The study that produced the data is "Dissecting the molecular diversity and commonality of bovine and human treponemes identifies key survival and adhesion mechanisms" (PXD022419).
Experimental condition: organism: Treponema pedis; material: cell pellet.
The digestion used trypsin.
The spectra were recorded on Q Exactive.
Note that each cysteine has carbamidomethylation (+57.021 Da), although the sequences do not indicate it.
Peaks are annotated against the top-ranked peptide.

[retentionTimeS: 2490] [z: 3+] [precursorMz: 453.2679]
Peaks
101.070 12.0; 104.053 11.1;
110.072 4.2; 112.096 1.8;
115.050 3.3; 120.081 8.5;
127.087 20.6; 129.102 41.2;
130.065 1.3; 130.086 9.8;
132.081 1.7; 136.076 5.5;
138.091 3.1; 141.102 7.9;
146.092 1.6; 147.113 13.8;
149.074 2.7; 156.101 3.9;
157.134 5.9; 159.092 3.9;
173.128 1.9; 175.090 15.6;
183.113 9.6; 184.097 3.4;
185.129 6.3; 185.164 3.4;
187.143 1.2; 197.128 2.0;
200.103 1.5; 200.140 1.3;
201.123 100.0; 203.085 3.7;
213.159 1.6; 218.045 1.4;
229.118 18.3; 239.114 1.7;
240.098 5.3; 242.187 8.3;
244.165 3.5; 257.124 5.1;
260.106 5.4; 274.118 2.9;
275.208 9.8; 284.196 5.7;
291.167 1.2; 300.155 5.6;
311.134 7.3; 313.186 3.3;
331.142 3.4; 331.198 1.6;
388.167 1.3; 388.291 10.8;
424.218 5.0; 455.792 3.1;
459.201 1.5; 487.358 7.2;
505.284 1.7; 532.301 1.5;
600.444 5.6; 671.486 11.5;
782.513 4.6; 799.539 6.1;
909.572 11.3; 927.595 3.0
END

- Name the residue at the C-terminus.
  Lysine, written K.

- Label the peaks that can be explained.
  immonium Q (101.070); immonium M (104.053); y1-18 (129.102); y1-17 (130.086); y1 (147.113); LA-28 internal (157.134); AM-28 internal (175.090); LA internal (185.129); LV-28 internal (185.164); QA internal (200.103); a2 (201.123); AM internal (203.085); LV internal (213.159); b2 (229.118); LK internal (242.187); QQ internal (257.124); MQ internal (260.106); y2 (275.208); ALV internal (284.196); b3 (300.155); QAL internal (313.186); AMQ internal (331.142); MQQ internal (388.167); y3 (388.291); y8-17(2+) (455.792); AMQQ internal (459.201); y4 (487.358); y5 (600.444); y6 (671.486); y7-17 (782.513); y7 (799.539); y8 (927.595)

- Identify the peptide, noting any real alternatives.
  1. DLAMQQALVLKK, very strong, 99%

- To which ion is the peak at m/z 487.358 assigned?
  m/z: 487.358 | Ion: y4 | Description: the last 4 residues (VLKK), charge 1+